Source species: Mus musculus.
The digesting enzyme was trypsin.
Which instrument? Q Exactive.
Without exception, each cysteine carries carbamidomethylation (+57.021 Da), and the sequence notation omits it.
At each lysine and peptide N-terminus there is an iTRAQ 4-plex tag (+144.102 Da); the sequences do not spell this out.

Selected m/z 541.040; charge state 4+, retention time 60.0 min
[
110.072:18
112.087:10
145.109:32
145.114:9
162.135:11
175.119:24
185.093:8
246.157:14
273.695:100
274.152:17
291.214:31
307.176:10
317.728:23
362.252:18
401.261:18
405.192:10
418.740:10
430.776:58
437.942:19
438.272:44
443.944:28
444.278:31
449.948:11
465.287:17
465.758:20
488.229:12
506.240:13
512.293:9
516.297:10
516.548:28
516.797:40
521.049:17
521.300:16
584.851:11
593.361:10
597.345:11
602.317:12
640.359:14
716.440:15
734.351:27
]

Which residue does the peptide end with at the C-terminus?
Lysine [K].

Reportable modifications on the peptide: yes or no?
Yes; phosphorylation on S8.

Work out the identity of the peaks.
291.214 y1 | 362.252 y2 | 317.728 y3^2 | 430.776 y5^2 | 274.152 b1 | 405.192 b2 | 506.240 b3 | 734.351 b5 | 465.287 y6-H3PO4^2 | 488.229 b3-H2O | 602.317 b8-H3PO4^2 | 246.157 a1 | 516.548 precursor-H3PO4^4 | 145.109 cleaved tag | 516.797 precursor-H3PO4^4 isotope

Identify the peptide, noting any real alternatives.
EMTLDQKS[Phospho]PEKAK
Confidence in the match: high, 99%

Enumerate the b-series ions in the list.
b1, b2, b3 and b5.

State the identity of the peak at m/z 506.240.
m/z 506.240, ion b3, the first 3 residues (EMT), charge 1+.

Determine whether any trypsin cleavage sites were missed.
The missed-cleavage count is 2, with no cut after K7 and K11.